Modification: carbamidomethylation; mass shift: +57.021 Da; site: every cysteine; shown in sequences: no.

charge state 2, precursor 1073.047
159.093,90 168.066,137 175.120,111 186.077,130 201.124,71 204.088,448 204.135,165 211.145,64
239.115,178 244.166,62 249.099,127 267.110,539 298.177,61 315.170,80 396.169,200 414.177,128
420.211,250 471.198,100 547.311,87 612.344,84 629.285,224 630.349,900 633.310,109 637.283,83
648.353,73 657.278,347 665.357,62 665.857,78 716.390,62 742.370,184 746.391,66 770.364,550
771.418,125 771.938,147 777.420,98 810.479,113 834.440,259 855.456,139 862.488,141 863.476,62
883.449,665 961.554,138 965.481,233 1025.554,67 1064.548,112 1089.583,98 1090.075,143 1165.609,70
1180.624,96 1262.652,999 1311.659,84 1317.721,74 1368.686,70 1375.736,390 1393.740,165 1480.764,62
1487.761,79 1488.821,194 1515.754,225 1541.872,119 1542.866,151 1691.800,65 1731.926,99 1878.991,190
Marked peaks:
y2 +GK	204.135
y4 +SE	420.211
y6 +PL	630.349
y7 +F	777.420
y8 +G	834.440
y9 +M	965.481
y10 +V	1064.548
y11 +T	1165.609
y12 +P	1262.652
y13 +L	1375.736
y14 +I	1488.821
y16 +GW	1731.926
y17 +F	1878.991
b2 +HE	267.110
b3 +F	414.177
b4 +G	471.198
b5 +W	657.278
b6 +I	770.364
b7 +L	883.449
b10 +PTV	1180.624
b11 +M	1311.659
b12 +G	1368.686
b13 +F	1515.754
y3-H2O	315.170
y6-H2O	612.344
b2-H2O	249.099
b3-H2O	396.169
a2	239.115
a5	629.285
a6	742.370
a7	855.456
a13	1487.761
int(TV)	201.124
int(LP)	211.145
int(PTV)	298.177
int(PTVMGF)	633.310
immonium W	159.093
Candidate sequences:
- HEFGWILPTVMGFPLSEGK | almost certain, 99%
Modifications: none; Theoretical neutral mass: 2144.0765 Da; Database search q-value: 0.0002; Order not fixed by the main ion series: H1-E2, P14-L15, S16-E17, G18-K19

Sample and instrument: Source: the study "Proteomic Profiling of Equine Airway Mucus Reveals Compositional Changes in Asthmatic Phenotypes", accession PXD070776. Source species: Equus caballus. Sample details: material: airway mucus from bronchoalveolar lavage fluid; extract: Alcian Blue precipitated mucus pellet, FASP tryptic digest. Digestion of the proteins employed trypsin. Instrument: Q Exactive HF (fragmentation by HCD).